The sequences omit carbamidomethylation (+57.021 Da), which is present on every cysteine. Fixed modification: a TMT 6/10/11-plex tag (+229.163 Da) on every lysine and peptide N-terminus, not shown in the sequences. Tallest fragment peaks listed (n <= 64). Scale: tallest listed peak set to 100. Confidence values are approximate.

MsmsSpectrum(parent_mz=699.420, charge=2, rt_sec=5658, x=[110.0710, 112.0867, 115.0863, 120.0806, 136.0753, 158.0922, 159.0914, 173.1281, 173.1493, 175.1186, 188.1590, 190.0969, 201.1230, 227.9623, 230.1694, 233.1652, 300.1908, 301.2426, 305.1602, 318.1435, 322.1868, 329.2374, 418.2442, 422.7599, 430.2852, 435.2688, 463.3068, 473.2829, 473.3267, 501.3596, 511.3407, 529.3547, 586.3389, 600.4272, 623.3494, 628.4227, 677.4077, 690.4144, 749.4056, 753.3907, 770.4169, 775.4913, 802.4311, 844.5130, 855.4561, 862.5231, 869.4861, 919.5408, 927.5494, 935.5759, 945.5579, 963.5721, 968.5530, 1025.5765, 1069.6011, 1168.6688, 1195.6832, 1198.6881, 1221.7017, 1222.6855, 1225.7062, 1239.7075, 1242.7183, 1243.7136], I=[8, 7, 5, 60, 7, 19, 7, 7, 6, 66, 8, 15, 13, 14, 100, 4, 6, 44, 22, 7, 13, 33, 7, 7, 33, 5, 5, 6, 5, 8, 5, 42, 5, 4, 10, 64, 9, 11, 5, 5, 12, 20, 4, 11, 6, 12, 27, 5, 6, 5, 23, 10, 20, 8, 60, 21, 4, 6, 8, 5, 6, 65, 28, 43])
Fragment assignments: 175.1186 y1 +R, 322.1868 y2 +F, 435.2688 y3 +I, 623.3494 y5 +ST, 770.4169 y6 +F, 869.4861 y7 +V, 968.5530 y8 +V, 1069.6011 y9 +T, 329.2374 b1 +V, 430.2852 b2 +T, 529.3547 b3 +V, 628.4227 b4 +V, 775.4913 b5 +F, 862.5231 b6 +S, 963.5721 b7 +T, 158.0922 y1-NH3, 305.1602 y2-NH3, 418.2442 y3-NH3, 753.3907 y6-NH3, 511.3407 b3-H2O, 844.5130 b6-H2O, 945.5579 b7-H2O, 301.2426 a1, 501.3596 a3, 600.4272 a4, 935.5759 a7, 690.4144 precursor-H2O 2+, 173.1281 int. TV-CO, 201.1230 int. TV, 300.1908 int. TVV, 112.0867 imm R-NH3, 120.0806 imm F, 230.1694 tag ion
Leading candidate: VTVVFSTIFR
Confidence: 0.99
Calculated monoisotopic mass: 1396.8281 Da; Share of listed intensity explained: 70%; Backbone bonds with an ion: 9 of 9; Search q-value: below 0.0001; Taxon: Drosophila melanogaster; Precursor neutral mass: 1396.825 Da; Residues whose order the peaks leave open: none

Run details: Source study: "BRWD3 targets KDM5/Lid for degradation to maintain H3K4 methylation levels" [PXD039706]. Origin (species): Drosophila melanogaster. The sample: material: embryos; time: 18-24 h after egg laying; extract: anti-HA immunoprecipitation; mixed conditions: BRWD3-HA IP and Oregon-R control IP, 3 replicates each. The digest was prepared with trypsin. Mass spectrometer: Orbitrap Fusion. Fragmentation method: HCD.